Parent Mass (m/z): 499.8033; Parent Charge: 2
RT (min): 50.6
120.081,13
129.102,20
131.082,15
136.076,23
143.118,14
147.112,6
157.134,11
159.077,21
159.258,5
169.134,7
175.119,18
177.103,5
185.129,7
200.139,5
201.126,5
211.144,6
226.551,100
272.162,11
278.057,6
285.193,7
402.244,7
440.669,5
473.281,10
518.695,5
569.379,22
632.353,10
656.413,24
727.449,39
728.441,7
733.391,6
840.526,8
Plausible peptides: {"SALASPLAIR": "confident"}
Modifications: none
Molecular formula: C44H79N13O13
Calculated monoisotopic mass: 997.5920 Da
Precursor mass error: +0.0 ppm
Intensity explained: 37%
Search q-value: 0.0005
Source protein: Scaffold protein Nfu/NifU N-terminal domain-containing protein (FOMPIDRAFT_1136166, S8DL02)
Residues: 35-44
Neutral mass: 997.592 Da
Order taken from the database: S1-A2, P6-I9
Ion assignments: a2 = 131.082, b2 = 159.077, y1 = 175.119, b3 = 272.162, y5++ = 285.193, y5 = 569.379, y6 = 656.413, y7 = 727.449, y8 = 840.526

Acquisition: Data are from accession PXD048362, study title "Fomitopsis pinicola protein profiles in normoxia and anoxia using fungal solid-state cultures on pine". The sample was prepared from Fomitopsis pinicola. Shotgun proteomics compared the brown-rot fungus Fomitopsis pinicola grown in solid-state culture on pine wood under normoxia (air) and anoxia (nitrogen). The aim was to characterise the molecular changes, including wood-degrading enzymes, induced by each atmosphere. Proteolytic enzyme: trypsin. Mass spectrometer used: Orbitrap Exploris 480.